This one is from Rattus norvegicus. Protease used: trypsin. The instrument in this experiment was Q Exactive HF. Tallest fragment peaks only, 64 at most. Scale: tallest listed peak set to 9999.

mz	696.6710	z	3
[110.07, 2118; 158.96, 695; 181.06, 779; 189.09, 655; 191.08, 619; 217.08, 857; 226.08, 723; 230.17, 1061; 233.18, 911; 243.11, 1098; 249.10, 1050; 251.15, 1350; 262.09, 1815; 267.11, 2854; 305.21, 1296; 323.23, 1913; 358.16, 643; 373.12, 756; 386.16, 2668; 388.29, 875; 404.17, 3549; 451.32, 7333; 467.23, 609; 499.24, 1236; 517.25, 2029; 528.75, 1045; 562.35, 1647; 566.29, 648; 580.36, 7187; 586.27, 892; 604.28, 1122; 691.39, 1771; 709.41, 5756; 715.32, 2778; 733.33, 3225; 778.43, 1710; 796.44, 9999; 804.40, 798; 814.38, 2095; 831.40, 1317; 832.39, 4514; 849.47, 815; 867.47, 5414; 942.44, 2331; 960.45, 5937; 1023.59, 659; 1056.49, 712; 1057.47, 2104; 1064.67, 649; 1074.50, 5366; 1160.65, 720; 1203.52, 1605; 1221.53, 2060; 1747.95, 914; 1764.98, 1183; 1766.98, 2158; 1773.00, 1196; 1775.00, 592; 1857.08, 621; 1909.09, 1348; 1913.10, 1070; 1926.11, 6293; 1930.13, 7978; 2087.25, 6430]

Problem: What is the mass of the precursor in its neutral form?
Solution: 2086.991 Da, which is the difference m/z − 1.00728 multiplied by 3.

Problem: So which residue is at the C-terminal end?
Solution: K, that is, lysine.

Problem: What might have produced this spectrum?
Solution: EHHLSEVQNM(ox)ASEEK(tmtpro) [99%]

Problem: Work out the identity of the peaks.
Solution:
mz,ion
110.07,immonium H
189.09,int(SE-CO)
217.08,int(SE)
243.11,int(QN)
249.10,b2-H2O
251.15,int(HL)
262.09,int(NM(ox))
267.11,b2
305.21,cleaved tag
358.16,b6-H2O²⁺
386.16,b3-H2O
404.17,b3
451.32,y1
467.23,int(HLSE)
499.24,b4-H2O
517.25,b4
528.75,b9-H2O²⁺
562.35,y2-H2O
580.36,y2
586.27,b5-H2O
604.28,b5
691.39,y3-H2O
709.41,y3
715.32,b6-H2O
733.33,b6
778.43,y4-H2O
796.44,y4
804.40,a7
814.38,b7-H2O
832.39,b7
867.47,y5
942.44,b8-H2O
960.45,b8
1056.49,b9-H2O
1057.47,b9-NH3
1074.50,b9
1203.52,b10-H2O
1221.53,b10